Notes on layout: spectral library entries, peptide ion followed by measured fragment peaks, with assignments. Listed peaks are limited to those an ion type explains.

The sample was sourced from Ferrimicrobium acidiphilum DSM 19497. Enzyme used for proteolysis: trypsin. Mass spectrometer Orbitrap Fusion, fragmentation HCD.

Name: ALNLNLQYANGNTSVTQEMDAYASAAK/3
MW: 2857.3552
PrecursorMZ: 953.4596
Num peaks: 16
185.129 21 b2
230.114 26 internal ASA
299.170 20 b3
376.220 26 y4
610.329 21 y6
639.387 37 b6
681.356 25 y7
750.421 25 b7-NH3
796.394 56 y8
927.431 70 y9
930.489 25 b8
1056.476 65 y10
1184.524 37 y11
1285.575 76 y12
1286.582 100 y12 isotope
1384.660 26 y13
Chance of being right: 99%

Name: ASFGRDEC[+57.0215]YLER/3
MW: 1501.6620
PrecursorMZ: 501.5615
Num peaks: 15
131.081 10 a2
136.075 4 imm. Y
159.076 9 b2
175.119 4 y1
304.161 6 y2
417.244 10 y3
580.310 13 y4
599.270 50 y9++
664.295 5 y10-NH3++
672.804 100 y10++
707.313 6 y11-H2O++
707.812 9 y11-NH3++
716.320 57 y11++
740.341 5 y5
869.381 4 y6
Chance of being right: 99%

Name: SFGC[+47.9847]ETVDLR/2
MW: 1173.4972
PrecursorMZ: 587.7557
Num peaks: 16
175.119 20 y1
207.113 77 a2
235.108 18 b2
288.204 50 y2
292.130 15 b3
403.231 100 y3
443.129 7 b4
502.300 28 y4
544.174 6 a5
572.170 11 b5
603.348 86 y5
655.200 9 b6-H2O
714.376 7 y6-H2O
732.393 24 y6
922.389 7 y8-H2O
940.402 9 y8
Chance of being right: 90%